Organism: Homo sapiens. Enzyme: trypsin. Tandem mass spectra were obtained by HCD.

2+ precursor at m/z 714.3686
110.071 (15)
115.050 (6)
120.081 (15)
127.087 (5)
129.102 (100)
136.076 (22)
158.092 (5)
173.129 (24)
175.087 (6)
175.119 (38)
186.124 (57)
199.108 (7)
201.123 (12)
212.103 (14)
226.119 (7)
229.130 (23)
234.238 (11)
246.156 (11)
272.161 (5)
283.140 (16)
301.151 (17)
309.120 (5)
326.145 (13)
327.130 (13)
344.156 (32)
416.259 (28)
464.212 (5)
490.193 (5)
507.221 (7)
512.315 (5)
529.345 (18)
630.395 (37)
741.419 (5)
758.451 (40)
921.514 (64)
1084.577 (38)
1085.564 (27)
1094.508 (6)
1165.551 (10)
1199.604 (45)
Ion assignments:
  136.08 imm(Y)
  158.09 y1-NH3
  175.12 y1
  212.10 b2-NH3
  229.13 b2
  246.16 y2
  272.16 internal TLG
  326.15 b3-H2O
  327.13 b3-NH3
  344.16 b3
  416.26 y4
  490.19 b4-NH3
  507.22 b4
  512.32 y5-NH3
  529.35 y5
  630.40 y6
  741.42 y7-NH3
  758.45 y7
  921.51 y8
  1084.58 y9
  1165.55 b10-NH3
  1199.60 y10
Proposed sequence: [Carbamyl]-GKDYYQTLGLAR (firm)
Modifications: carbamylation on the N-terminus
Molecular formula: C63H98N18O20
Calculated mass: 1426.7205 Da
Intensity explained: 58%
Cleavages seen: 9 of 11
Protein: DnaJ homolog subfamily B member 1 (DNAJB1, P25685)
Position in protein: 2-13
Observed mass: 1426.723 Da